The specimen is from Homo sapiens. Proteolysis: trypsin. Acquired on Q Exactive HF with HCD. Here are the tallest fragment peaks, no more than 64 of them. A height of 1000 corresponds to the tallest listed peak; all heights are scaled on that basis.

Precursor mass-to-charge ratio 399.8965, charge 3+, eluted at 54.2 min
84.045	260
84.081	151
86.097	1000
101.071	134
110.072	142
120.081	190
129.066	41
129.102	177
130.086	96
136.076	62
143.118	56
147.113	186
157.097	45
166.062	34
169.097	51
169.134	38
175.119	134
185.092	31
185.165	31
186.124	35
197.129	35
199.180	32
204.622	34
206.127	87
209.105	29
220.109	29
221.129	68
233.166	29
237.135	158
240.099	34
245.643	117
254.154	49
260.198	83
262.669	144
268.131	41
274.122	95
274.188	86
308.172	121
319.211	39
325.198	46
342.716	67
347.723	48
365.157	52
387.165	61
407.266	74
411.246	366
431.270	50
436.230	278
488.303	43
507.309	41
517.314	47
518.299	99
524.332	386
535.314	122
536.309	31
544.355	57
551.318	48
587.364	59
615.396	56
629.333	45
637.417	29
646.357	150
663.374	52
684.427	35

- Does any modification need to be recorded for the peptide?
  None to report.

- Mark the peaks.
  147.113 [y1] | 260.198 [y2] | 407.266 [y3] | 237.135 [b2] | 308.172 [b3] | 436.230 [b4] | 129.102 [y1-H2O] | 130.086 [y1-NH3] | 517.314 [y4-H2O] | 518.299 [y4-NH3] | 646.357 [y5-NH3] | 209.105 [int(HA)] | 84.045 [immonium Q-NH3] | 84.081 [immonium K-NH3] | 86.097 [immonium L/I] | 101.071 [immonium Q] | 110.072 [immonium H] | 120.081 [immonium F]

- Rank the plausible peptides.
  VHAQVQQFLK
Chance of being right: 99%
Close rivals: -

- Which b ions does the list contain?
  b2, b3 and b4.

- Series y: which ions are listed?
  y1, y2 and y3.

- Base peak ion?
  m/z 86.097 is identified as immonium L/I, representing the immonium ion of leucine or isoleucine.